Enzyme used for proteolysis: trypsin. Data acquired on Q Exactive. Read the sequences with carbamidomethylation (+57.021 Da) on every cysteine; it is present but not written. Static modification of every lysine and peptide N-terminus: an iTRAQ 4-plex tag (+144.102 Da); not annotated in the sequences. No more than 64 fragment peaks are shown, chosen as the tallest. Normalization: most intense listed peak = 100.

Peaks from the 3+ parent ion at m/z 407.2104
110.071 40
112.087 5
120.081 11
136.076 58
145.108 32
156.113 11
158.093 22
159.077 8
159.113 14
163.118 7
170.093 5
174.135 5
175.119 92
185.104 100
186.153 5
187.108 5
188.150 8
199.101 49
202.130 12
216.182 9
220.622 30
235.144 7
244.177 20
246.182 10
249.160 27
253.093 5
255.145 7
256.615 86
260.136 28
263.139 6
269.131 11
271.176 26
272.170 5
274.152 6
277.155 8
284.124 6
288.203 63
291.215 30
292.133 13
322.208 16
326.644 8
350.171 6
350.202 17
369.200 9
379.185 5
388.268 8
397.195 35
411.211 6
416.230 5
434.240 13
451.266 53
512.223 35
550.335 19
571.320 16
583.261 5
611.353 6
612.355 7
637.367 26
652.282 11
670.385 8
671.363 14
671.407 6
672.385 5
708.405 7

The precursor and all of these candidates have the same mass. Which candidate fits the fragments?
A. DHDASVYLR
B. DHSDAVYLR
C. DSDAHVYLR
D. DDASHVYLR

A, i.e. DHDASVYLR. The b and y ion matches total 13 for A, 7 for B, 5 for C and 5 for D.

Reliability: near certain, 99%
Explained peaks:
110.071 imm(H)
112.087 imm(R-17)
136.076 imm(Y)
145.108 cleaved tag
158.093 y1-17
159.077 internal AS
159.113 internal SV-28
175.119 y1
187.108 internal SV
199.101 b2^2
235.144 internal VY-28
249.160 internal YL-28
253.093 internal HD
256.615 b3^2
260.136 b1
263.139 internal VY
271.176 y2-17
277.155 internal YL
288.203 y2
292.133 b4^2
326.644 b5-18^2
350.171 internal SVY
369.200 a2
379.185 b2-18
397.195 b2
434.240 y3-17
451.266 y3
512.223 b3
550.335 y4
583.261 b4
637.367 y5
652.282 b5-18
708.405 y6